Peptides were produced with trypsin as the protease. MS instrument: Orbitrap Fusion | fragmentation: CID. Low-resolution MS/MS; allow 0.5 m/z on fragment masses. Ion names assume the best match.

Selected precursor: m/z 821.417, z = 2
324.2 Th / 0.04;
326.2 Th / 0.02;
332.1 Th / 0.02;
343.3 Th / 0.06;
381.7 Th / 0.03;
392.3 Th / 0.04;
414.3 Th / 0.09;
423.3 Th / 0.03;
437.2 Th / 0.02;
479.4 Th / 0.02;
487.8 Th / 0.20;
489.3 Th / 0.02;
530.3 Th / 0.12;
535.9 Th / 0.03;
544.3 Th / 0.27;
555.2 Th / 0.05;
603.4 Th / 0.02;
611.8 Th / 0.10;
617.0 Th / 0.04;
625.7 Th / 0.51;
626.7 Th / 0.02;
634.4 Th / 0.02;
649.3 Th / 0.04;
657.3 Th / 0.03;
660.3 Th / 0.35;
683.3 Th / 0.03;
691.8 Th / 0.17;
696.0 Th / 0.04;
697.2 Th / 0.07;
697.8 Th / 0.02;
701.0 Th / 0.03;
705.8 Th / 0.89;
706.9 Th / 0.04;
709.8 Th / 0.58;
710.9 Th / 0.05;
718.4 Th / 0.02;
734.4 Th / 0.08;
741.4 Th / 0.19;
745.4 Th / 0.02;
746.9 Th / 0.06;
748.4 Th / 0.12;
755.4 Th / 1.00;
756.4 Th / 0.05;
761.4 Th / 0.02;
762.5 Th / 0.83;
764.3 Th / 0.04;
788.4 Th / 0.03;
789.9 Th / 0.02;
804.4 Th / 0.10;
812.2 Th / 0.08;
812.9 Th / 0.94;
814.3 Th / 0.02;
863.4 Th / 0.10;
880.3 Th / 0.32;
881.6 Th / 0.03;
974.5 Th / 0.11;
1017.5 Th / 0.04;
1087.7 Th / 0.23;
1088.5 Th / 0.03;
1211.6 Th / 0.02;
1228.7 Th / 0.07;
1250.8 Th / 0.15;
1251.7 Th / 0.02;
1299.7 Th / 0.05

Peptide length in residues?
Residue count: 12.

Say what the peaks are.
392.3 → y3
555.2 → y4
880.3 → y7
1017.5 → y8
1228.7 → y10
1299.7 → y11
343.3 → b1
414.3 → b2
625.7 → b4
762.5 → b5
974.5 → b7
487.8 → b7++
1087.7 → b8
544.3 → b8++
1250.8 → b9
705.8 → b10++
755.4 → b11++
863.4 → y7-NH3
1211.6 → y10-NH3
745.4 → b5-NH3
734.4 → a5
626.7 → b4 isotope
1088.5 → b8 isotope
1251.7 → b9 isotope

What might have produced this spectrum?
[TMT6plex]-LAPNHPDIYC[Carbamidomethyl]VN, probability 99%

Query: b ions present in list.
b1, b2, b4, b5, b7, b8, b9, b10 and b11.